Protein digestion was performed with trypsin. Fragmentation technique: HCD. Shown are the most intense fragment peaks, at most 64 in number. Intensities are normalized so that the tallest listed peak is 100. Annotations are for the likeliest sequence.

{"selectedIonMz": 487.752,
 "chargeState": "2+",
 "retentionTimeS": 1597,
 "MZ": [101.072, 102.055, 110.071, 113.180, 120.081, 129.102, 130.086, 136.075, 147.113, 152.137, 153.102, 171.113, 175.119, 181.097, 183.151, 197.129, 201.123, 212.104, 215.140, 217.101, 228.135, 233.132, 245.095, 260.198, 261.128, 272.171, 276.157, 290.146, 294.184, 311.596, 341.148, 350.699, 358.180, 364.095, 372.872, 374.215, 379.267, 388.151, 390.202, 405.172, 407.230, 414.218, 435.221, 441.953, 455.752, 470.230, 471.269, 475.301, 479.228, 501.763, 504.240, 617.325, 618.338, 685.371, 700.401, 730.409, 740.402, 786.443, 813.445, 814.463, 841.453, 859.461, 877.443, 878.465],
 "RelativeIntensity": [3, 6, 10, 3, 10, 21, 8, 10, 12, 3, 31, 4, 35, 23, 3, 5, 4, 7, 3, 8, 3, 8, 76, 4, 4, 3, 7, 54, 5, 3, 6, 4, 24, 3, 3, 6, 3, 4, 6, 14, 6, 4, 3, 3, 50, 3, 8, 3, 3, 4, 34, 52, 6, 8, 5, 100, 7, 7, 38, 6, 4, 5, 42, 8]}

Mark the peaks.
175.119 (y_1); 290.146 (y_2); 405.172 (y_3); 504.240 (y_4); 617.325 (y_5); 730.409 (y_6); 877.443 (y_7); 245.095 (b_2); 358.180 (b_3); 388.151 (y_3-NH3); 813.445 (y_7-CH4SO); 181.097 (b_2-CH4SO); 294.184 (b_3-CH4SO); 217.101 (a_2); 455.752 (precursor-CH4SO 2+); 233.132 (internal-M[Oxidation]L-CO); 261.128 (internal-M[Oxidation]L)

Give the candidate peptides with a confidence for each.
PM[Oxidation]LLVDDR (confidence 99%)

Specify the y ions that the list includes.
y1, y2, y3, y4, y5, y6 and y7.

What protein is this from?
Haloacid dehalogenase-like hydrolase domain-containing protein 2 (HDHD2, Q9H0R4), residues 90 to 97.

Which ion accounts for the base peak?
m/z 730.409 represents y_6, namely the last 6 residues (LLVDDR), charge 1+.

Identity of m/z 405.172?
That's y_3 at m/z 405.172, in other words the last 3 residues (DDR), charge 1+.